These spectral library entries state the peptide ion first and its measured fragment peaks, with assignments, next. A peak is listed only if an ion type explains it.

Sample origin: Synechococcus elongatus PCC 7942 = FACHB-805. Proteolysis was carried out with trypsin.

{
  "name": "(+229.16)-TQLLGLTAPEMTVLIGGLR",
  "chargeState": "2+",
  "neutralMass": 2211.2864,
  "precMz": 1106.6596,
  "mz_values": [158.093,169.097,175.119,197.129,199.108,215.139,227.103,230.170,303.223,331.219,358.143,402.246,431.282,459.277,544.366,572.361,685.445,742.466,827.561,855.551,938.588,956.599,959.573,1027.637,1098.144,1185.668,1256.708,1357.754,1470.847,1471.837,1527.859,1528.863,1640.945,1641.944],
  "intensity_values": [52,56,291,85,60,70,109,999,87,232,60,69,85,445,182,358,208,246,52,95,49,112,75,116,65,186,108,131,50,67,210,256,125,173],
  "label": ["y1-17","internal-AP","y1","internal-LT-18","internal-PE-28","internal-LT","internal-PE","tag ion","a1","b1","internal-PEM","y4","a2","b2","a3","b3","b4","b5","a6","b6","b7-18","b7","y9","b8","parent-17^2","y11","y12","y13","y14","y14 M+1","y15","y15 M+1","y16","y16 M+1"]
}
P(correct): 99%

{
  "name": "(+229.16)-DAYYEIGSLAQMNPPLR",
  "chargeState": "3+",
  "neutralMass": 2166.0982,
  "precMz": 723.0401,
  "mz_values": [136.076,158.093,171.113,173.129,175.119,183.113,183.150,200.103,201.123,211.144,212.103,230.170,240.135,258.145,293.113,308.197,345.197,368.229,385.256,388.240,416.234,465.282,482.309,551.304,579.298,579.325,596.352,714.366,727.392,742.361,838.425,843.409,855.451,871.404,926.488,984.488,1039.571,1041.508,1110.531,1126.605,1128.541,1183.626],
  "intensity_values": [407,58,39,62,263,36,51,95,49,56,36,440,108,44,58,47,102,89,98,64,190,266,534,82,548,41,189,112,226,426,64,133,220,999,339,110,57,96,228,46,110,101],
  "label": ["Y immonium","y1-17","internal-IG","internal-SL-28","y1","internal-SL-18","internal-PL-28","internal-AQ","internal-SL","internal-PL","internal-NP","tag ion","internal-IGS-18","internal-IGS","internal-YE","internal-PPL","b1","y3-17","y3","a2","b2","y4-17","y4","a3","b3","y5-17","y5","a4","y6","b4","y7-17","a5","y7","b5","y8","b6","y9","b7","b8-18","y10","b8","y11"]
}
P(correct): 99%

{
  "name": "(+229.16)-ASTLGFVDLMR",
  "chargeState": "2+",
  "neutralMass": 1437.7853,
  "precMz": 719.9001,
  "mz_values": [112.087,120.081,158.093,175.119,201.124,229.119,230.170,273.212,289.133,301.208,306.159,388.240,402.217,419.244,461.293,489.287,602.371,659.393,778.469,806.461,837.429,905.532,950.513,1020.557,1051.564,1133.642,1138.593],
  "intensity_values": [82,394,154,893,54,67,999,173,138,215,70,138,60,717,53,174,132,369,79,275,125,51,66,504,53,74,185],
  "label": ["R-17 immonium","F immonium","y1-17","y1","internal-DL-28","internal-DL","tag ion","a1","y2-17","b1","y2","b2","y3-17","y3","a3","b3","b4","b5","a6","b6","y7","b7","y8","b8","y9","b9","y10"]
}
P(correct): 99%